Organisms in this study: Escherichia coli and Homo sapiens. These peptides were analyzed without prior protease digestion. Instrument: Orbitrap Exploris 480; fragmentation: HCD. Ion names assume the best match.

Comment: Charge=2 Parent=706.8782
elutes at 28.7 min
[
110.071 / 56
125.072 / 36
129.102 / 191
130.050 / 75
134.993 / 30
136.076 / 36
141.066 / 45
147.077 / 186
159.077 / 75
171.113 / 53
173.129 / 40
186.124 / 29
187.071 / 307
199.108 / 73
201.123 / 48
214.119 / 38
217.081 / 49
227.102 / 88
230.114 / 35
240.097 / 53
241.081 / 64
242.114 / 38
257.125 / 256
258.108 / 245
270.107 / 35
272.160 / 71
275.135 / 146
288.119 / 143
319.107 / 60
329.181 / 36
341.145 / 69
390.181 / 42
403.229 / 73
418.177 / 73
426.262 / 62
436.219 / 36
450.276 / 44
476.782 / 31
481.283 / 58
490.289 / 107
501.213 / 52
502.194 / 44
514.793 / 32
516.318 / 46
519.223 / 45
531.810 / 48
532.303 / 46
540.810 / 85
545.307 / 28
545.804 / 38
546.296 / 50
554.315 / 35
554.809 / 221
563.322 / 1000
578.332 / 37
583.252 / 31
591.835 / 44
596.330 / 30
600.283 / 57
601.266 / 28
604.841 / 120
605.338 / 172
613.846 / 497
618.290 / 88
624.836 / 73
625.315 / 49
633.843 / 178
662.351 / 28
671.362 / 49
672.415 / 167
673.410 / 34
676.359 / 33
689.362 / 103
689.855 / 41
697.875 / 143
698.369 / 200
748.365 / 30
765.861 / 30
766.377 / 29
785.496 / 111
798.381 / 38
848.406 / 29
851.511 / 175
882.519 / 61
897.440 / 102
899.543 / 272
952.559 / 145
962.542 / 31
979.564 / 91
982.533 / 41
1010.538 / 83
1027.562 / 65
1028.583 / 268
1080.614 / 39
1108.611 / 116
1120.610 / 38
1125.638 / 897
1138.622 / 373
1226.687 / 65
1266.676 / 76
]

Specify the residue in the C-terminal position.
Glutamine, symbol Q.

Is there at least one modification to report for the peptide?
No reportable modification.

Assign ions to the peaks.
147.077: y1 +Q
275.135: y2 +Q
403.229: y3 +K
516.318: y4 +L
672.415: y5 +R
785.496: y6 +L
899.543: y7 +N
450.276: y7++
1028.583: y8 +E
514.793: y8++
1125.638: y9 +P
563.322: y9++
1226.687: y10 +T
613.846: y10++
671.362: y11++ +D
187.071: b2 +AD
288.119: b3 +T
897.440: b8
1138.622: b10 +LK
1266.676: b11 +Q
633.843: b11++
130.050: y1-NH3
257.125: y2-H2O
258.108: y2-NH3
882.519: y7-NH3
1108.611: y9-NH3
554.315: y9-H2O++
554.809: y9-NH3++
604.841: y10-H2O++
605.338: y10-NH3++
662.351: y11-H2O++
270.107: b3-H2O
1120.610: b10-H2O
624.836: b11-H2O++
159.077: a2
697.875: precursor-H2O++
698.369: precursor-NH3++
171.113: int TP-CO
199.108: int TP
217.081: int DT
227.102: int PE
341.145: int PEN

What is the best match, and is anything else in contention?
  ADTPENLRLKQQ - 0.99

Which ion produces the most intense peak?
m/z 563.322 is identified as y9++, representing the last 9 residues (PENLRLKQQ), charge 2+.